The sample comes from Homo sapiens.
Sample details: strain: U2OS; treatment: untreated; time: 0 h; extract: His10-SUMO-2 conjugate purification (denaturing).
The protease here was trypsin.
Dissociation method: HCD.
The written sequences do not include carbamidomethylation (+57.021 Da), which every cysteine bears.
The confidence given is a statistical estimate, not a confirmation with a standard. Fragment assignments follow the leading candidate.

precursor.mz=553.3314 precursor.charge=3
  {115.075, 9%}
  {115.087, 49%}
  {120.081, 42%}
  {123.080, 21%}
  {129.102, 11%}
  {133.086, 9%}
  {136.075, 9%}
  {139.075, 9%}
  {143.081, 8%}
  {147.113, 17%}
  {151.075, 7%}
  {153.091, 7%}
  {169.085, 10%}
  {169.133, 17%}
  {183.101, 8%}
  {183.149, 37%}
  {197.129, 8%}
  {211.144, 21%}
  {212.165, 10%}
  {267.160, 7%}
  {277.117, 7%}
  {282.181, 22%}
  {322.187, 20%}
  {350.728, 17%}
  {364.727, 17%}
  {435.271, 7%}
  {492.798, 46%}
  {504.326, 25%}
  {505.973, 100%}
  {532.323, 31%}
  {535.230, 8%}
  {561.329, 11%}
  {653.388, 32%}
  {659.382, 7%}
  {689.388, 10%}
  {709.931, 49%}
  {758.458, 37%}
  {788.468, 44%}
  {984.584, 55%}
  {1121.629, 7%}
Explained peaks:
y1 +K	147.113
y4 +PFL	504.326
y6 +GQ	689.388
y7 +V	788.468
y9 +PV	984.584
y9++	492.798
y10++ +H	561.329
y12++ +AL	653.388
y13++ +L	709.931
y14++ +P	758.458
y14+++	505.973
b1 +[Carbamyl]-V	143.081
y1-H2O	129.102
a1	115.087
PV-CO internal	169.133
PL-CO internal	183.149
PV internal	197.129
PL internal	211.144
PLA internal	282.181
ALH internal	322.187
LALH internal	435.271
PLALH internal	532.323
Imm-F	120.081
Best hit: [Carbamyl]-VPLALHPVVGQPFLK
Posterior probability: 99%
Close rivals: n/a
Chemical formula: C80H128N20O18 | Calculated monoisotopic mass: 1656.9715 Da | Error: +0.5 ppm | Precursor neutral mass: 1656.972 Da | Stretches of unproven order: A4-L5, P7-V8, G10-Q11, P12-L14